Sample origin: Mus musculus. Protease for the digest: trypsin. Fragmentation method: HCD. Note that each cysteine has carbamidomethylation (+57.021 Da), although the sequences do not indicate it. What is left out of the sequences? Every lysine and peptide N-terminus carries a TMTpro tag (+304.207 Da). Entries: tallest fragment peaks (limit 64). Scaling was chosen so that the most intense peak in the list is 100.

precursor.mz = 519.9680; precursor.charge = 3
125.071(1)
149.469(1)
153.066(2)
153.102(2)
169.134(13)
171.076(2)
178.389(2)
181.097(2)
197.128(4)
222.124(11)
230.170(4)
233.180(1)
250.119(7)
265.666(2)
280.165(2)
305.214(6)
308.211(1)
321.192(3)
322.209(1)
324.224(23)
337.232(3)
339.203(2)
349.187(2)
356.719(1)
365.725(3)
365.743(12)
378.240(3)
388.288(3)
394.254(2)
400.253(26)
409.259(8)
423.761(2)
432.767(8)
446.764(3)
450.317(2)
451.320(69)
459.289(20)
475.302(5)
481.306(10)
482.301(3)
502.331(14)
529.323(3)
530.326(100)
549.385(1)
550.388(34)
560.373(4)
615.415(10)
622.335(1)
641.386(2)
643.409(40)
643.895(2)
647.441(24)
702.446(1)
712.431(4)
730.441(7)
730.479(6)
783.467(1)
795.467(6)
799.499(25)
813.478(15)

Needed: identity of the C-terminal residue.
The residue is lysine (K).

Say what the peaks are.
451.320 y1 +K, 550.388 y2 +V, 647.441 y3 +P, 324.224 y3^2+, 459.289 b2 +PG, 530.326 b3 +A, 643.409 b4 +I, 730.441 b5 +S, 730.479 y4-98, 365.743 y4-98^2+, 409.259 y5-98^2+, 712.431 b5-18, 813.478 b6-98, 502.331 a3, 615.415 a4, 702.446 a5, 169.134 int. PV-28, 197.128 int. PV, 305.214 whole tag

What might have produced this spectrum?
PGAIST[+79.9663]PVK
Reliability: firm